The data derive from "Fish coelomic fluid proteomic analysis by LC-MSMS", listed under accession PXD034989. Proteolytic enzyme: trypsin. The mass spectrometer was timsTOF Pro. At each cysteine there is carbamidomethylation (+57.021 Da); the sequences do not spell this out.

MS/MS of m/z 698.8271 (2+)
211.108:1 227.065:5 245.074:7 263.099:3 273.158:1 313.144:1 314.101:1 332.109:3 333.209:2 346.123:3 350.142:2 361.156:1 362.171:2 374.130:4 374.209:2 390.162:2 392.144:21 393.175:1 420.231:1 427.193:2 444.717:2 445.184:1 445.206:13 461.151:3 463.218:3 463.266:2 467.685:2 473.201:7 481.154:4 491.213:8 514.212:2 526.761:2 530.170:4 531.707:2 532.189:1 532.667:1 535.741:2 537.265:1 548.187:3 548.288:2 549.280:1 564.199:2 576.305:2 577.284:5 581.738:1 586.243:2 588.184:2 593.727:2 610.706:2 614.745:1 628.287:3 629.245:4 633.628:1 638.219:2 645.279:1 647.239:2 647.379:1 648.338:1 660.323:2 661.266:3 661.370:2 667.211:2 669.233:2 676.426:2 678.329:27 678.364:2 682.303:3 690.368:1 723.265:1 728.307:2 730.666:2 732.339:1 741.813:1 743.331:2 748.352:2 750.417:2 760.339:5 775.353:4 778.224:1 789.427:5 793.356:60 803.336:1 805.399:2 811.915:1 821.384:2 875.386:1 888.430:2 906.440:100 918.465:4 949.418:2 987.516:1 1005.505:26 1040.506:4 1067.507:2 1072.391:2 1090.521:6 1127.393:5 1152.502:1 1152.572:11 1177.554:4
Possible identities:
- EDFVLDTDESVK, probability 99%
Mods: none; Theoretical neutral mass: 1395.6406 Da; Matched intensity: 67%; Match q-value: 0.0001
Annotated peaks:
| m/z | ion |
|---|---|
| 227.07 | b2-H2O+ |
| 245.07 | b2+ |
| 332.11 | int DTD |
| 333.21 | y3+ |
| 346.12 | int TDE |
| 362.17 | int DFV |
| 374.13 | b3-H2O+ |
| 392.14 | b3+ |
| 444.72 | y8-H2O++ |
| 445.21 | y8-NH3++ |
| 461.15 | int DTDE |
| 463.22 | a4+ |
| 473.20 | b4-H2O+ |
| 491.21 | b4+ |
| 577.28 | y5+ |
| 660.32 | y6-H2O+ |
| 678.33 | y6+ |
| 775.35 | y7-H2O+ |
| 793.36 | y7+ |
| 888.43 | y8-H2O+ |
| 906.44 | y8+ |
| 1005.51 | y9+ |
| 1152.57 | y10+ |